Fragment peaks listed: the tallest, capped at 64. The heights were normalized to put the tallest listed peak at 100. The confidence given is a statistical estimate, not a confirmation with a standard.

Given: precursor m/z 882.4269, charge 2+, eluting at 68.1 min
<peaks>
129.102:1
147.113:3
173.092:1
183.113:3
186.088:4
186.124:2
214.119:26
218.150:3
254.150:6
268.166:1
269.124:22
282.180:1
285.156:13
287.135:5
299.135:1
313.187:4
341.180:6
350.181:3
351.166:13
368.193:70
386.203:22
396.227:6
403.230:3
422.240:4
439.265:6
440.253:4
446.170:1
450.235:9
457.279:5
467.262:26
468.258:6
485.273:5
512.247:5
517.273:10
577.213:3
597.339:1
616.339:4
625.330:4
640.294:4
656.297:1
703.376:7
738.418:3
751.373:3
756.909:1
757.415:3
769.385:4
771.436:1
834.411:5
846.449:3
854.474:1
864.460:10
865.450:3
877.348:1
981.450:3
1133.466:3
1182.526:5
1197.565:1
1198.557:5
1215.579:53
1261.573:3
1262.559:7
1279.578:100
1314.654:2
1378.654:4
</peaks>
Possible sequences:
1) VNATVPSNM(ox)MSVNGQAK 0.95
Mods: oxidation on M9
Intensity explained: 77%
Species: Homo sapiens
Fragment matches:
<peaks>
129.102:1 (y1-H2O)
147.113:3 (y1)
173.092:1 (internal AT)
183.113:3 (unknown)
186.088:4 (internal NA)
186.124:2 (a2)
214.119:26 (b2)
218.150:3 (y2)
254.150:6 (unknown)
268.166:1 (unknown)
269.124:22 (internal NAT-H2O)
282.180:1 (unknown)
285.156:13 (b3)
287.135:5 (internal NAT)
299.135:1 (internal PSN)
313.187:4 (unknown)
341.180:6 (unknown)
350.181:3 (unknown)
351.166:13 (unknown)
368.193:70 (b4-H2O)
386.203:22 (b4)
396.227:6 (unknown)
403.230:3 (y4)
422.240:4 (unknown)
439.265:6 (unknown)
440.253:4 (unknown)
446.170:1 (internal PSNM(ox))
450.235:9 (unknown)
457.279:5 (a5)
467.262:26 (b5-H2O)
468.258:6 (unknown)
485.273:5 (b5)
512.247:5 (unknown)
517.273:10 (y5)
577.213:3 (internal PSNM(ox)M)
597.339:1 (unknown)
616.339:4 (y6)
625.330:4 (unknown)
640.294:4 (y12(2+))
656.297:1 (unknown)
703.376:7 (y7)
738.418:3 (unknown)
751.373:3 (unknown)
756.909:1 (unknown)
757.415:3 (unknown)
769.385:4 (unknown)
771.436:1 (unknown)
834.411:5 (y8)
846.449:3 (unknown)
854.474:1 (unknown)
864.460:10 (unknown)
865.450:3 (unknown)
877.348:1 (unknown)
981.450:3 (y9)
1133.466:3 (unknown)
1182.526:5 (y11)
1197.565:1 (unknown)
1198.557:5 (unknown)
1215.579:53 (y12-CH4SO)
1261.573:3 (y12-H2O)
1262.559:7 (y12-NH3)
1279.578:100 (y12)
1314.654:2 (y13-CH4SO)
1378.654:4 (y13)
</peaks>

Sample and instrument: Taxon: Homo sapiens. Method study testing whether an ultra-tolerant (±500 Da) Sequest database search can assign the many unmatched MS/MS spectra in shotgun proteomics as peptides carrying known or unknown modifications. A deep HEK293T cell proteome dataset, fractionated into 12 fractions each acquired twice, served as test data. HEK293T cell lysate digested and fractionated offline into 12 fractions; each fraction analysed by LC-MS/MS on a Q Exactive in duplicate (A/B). Recorded for this sample: strain: HEK293T; material: cells; method: Q Exactive, data-dependent MS/MS. Digestion of the proteins employed trypsin. Fragmentation type: HCD.